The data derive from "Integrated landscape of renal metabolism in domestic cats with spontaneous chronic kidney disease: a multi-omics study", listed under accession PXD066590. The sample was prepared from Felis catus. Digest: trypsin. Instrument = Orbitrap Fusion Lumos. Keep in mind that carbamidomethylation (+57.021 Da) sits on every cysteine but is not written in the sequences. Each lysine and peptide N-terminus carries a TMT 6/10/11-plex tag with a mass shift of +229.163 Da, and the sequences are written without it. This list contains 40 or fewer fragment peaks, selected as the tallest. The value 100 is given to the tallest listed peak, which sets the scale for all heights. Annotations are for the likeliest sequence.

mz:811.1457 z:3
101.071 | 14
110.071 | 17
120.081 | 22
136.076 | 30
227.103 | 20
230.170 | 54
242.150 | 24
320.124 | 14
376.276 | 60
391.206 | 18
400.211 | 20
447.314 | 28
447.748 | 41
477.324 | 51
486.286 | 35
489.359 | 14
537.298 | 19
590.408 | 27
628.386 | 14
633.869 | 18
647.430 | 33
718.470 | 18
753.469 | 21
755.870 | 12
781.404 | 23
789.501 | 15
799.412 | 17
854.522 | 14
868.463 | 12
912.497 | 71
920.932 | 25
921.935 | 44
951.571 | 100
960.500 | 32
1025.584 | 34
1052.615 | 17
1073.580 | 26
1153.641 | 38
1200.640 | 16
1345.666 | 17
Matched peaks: 376.276 y1 +K | 477.324 y2 +T | 590.408 y3 +I | 753.469 y4 +Y | 854.522 y5 +T | 951.571 y6 +P | 1052.615 y7 +T | 486.286 b2 +QQ | 799.412 b5 +PES | 912.497 b6 +L | 1025.584 b7 +L | 1153.641 b8 +Q | 781.404 b5-H2O | 227.103 internal-PE | 242.150 internal-LQ | 101.071 imm(Q) | 136.076 imm(Y) | 230.170 cleaved tag
Putative peptide: QQPESLLQLLTPTYITK [near certain]
Formula: C106[13C]8H189N23[15N]2O32; Precursor mass error: +0.5 ppm; Bonds covered: 12 of 16; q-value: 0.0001; Taxon: Felis catus